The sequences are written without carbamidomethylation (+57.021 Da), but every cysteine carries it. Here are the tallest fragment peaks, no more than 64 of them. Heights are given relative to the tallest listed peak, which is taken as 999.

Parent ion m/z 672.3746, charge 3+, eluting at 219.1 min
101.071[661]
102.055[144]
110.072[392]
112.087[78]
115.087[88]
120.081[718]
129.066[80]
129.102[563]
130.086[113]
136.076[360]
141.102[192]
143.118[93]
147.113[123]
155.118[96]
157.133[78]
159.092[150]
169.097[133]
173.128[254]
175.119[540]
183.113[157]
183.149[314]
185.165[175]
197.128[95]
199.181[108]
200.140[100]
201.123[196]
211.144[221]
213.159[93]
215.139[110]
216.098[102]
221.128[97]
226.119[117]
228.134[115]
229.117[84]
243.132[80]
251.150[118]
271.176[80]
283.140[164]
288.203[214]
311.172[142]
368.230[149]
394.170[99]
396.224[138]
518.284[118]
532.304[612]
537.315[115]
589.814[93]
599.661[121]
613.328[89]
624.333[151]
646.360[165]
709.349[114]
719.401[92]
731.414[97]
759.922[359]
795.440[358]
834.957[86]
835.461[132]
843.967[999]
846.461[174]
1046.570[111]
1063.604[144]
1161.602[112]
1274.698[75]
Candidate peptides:
#1 LSQPAGGLLDSITNIFGRR (prob. 99%)
PTMs: none
Elemental formula: C88H147N27O27
Mass error: +3.0 ppm
Intensity explained: 63%
Cleavages seen: 9 of 18
From protein: Autophagy-related protein 16-1 (ATG16L1, Q676U5)
Residues: 268-286
Species: Homo sapiens
Neutral mass: 2014.102 Da
Residues whose order the peaks leave open: L1-S2, G7-L8, S11-R18
Ion assignments:
* 175.119 = y1
* 1063.604 = y9
* 532.304 = y9^2+
* 589.814 = y10^2+
* 646.360 = y11^2+
* 731.414 = y13^2+
* 759.922 = y14^2+
* 795.440 = y15^2+
* 843.967 = y16^2+
* 201.123 = b2
* 518.284 = y4-NH3
* 846.461 = y7-NH3
* 1046.570 = y9-NH3
* 1161.602 = y10-NH3
* 1274.698 = y11-NH3
* 834.957 = y16-H2O^2+
* 835.461 = y16-NH3^2+
* 183.113 = b2-H2O
* 311.172 = b3-H2O
* 173.128 = a2
* 129.066 = internal-AG
* 141.102 = internal-PA-CO
* 169.097 = internal-PA
* 197.128 = internal-IT-H2O
* 200.140 = internal-NI-CO
* 215.139 = internal-IT
* 216.098 = internal-SQ
* 226.119 = internal-QP
* 228.134 = internal-NI
* 229.117 = internal-LD
* 283.140 = internal-PAGG
* 396.224 = internal-PAGGL
* 101.071 = Q immonium
* 112.087 = R-NH3 immonium
* 120.081 = F immonium

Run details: Species: Homo sapiens. The enzyme used for digestion was trypsin. Acquired with HCD fragmentation.